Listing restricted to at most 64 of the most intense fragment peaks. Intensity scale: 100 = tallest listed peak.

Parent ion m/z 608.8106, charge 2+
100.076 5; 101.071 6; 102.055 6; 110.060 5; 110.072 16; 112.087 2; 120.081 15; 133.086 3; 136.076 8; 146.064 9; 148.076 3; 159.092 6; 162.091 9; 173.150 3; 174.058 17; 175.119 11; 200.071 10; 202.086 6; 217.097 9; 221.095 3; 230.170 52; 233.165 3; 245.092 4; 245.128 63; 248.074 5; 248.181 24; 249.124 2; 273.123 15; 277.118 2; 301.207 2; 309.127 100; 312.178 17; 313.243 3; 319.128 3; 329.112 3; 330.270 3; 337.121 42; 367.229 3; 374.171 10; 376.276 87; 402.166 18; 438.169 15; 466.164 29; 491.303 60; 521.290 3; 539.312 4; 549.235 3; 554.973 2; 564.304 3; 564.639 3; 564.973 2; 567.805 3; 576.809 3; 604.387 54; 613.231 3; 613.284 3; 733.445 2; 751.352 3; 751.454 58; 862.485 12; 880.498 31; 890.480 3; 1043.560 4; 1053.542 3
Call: [+42.0106]-MYEFLDK[+229.1629] 99%
Modified residues: acetylation on the N-terminus and a TMT 6/10/11-plex tag on K7
Calculated monoisotopic mass: 1215.6049 Da
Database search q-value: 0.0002
Protein: Large ribosomal subunit protein uL5 (rplE, Q99S33)
Neutral mass: 1215.607 Da
Residues the ladder does not order: none
Ions assigned: immonium E = 102.055, immonium F = 120.081, immonium Y = 136.076, a1+ = 146.064, b1+ = 174.058, whole tag = 230.170, int. EF-CO = 249.124, int. EF = 277.118, a2+ = 309.127, b2+ = 337.121, y4-H2O++ = 367.229, y1+ = 376.276, a3+ = 438.169, b3+ = 466.164, y2+ = 491.303, y3+ = 604.387, b4+ = 613.231, y4-H2O+ = 733.445, y4+ = 751.454, y5-H2O+ = 862.485, y5+ = 880.498, y6+ = 1043.560

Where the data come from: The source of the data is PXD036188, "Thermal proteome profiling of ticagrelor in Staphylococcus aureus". This sample is of Staphylococcus aureus origin. Protein digestion was performed with trypsin. Spectra from Q Exactive.